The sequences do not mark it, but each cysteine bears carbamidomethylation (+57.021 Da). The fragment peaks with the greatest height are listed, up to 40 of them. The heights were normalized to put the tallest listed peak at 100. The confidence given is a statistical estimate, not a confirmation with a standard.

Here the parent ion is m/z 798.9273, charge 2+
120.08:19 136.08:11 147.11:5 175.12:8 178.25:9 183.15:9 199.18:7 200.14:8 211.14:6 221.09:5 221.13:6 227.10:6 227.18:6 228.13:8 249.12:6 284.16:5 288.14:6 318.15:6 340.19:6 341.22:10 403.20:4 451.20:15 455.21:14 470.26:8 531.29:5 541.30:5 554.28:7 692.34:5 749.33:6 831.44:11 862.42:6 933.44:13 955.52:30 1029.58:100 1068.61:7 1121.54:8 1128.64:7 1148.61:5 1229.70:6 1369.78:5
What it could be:
* YGFTVPSLALEIMR	0.90
Molecular formula: C74H117N17O20S
Calculated monoisotopic mass: 1595.8382 Da
Explained intensity: 45%
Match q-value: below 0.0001
Protein match: Xylose transport system permease protein XylH (Moth_2020, Q2RGX3)
Taxon: Moorella thermoacetica
Observed mass: 1595.840 Da
Fragment ions:
ion	m/z
imm. F	120.08
imm. Y	136.08
y1	175.12
b2	221.09
int. FT-CO	221.13
int. FT	249.12
int. VPS	284.16
b4-H2O	451.20
y9	1029.58
y10	1128.64
y11	1229.70

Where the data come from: Source species: Moorella thermoacetica ATCC 39073. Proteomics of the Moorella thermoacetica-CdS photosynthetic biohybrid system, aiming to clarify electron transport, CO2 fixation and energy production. Sample details: strain: ATCC 39073. The peptides result from digestion with trypsin. Instrument = Orbitrap Fusion Lumos; fragmentation = HCD.